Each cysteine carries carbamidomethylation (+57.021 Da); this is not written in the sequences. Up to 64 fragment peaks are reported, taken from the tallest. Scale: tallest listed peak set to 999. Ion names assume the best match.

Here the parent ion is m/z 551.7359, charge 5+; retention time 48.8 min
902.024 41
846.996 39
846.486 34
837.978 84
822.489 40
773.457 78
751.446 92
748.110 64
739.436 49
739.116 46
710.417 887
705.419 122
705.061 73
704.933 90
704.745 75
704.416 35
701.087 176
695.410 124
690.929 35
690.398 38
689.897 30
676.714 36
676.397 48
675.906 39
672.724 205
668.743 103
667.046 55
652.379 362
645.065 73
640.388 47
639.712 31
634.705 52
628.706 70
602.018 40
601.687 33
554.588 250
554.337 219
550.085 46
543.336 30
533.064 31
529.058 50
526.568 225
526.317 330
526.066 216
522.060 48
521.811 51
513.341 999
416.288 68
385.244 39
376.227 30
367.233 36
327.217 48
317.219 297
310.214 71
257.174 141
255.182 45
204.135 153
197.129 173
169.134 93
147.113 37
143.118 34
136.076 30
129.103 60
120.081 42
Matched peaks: [(147.113, "y1"), (204.135, "y2"), (317.219, "y3"), (416.288, "y4"), (513.341, "y5"), (257.174, "y5²⁺"), (645.065, "y17³⁺"), (668.743, "y18³⁺"), (327.217, "b3"), (652.379, "b6"), (751.446, "b7"), (376.227, "b7²⁺"), (822.489, "b8"), (704.933, "b13²⁺"), (773.457, "b14²⁺"), (837.978, "b15²⁺"), (902.024, "b16²⁺"), (601.687, "b16³⁺"), (634.705, "b17³⁺"), (672.724, "b18³⁺"), (710.417, "b19³⁺"), (748.110, "b20³⁺"), (129.103, "y1-H2O"), (143.118, "a2"), (169.134, "PV-CO internal"), (197.129, "PV internal"), (310.214, "IPV internal"), (367.233, "PVIG internal"), (120.081, "imm F"), (602.018, "b16³⁺+i")]
Interpretation: GLRPLDVAFLRAVHEKVNIIPVIGK (prob. 99%)
Formula: C128H216N36O31; Protein: Septin-1 (SEPTIN1, Q8WYJ6)

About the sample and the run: The specimen is from Homo sapiens. The protease here was trypsin. How were the ions fragmented? By HCD.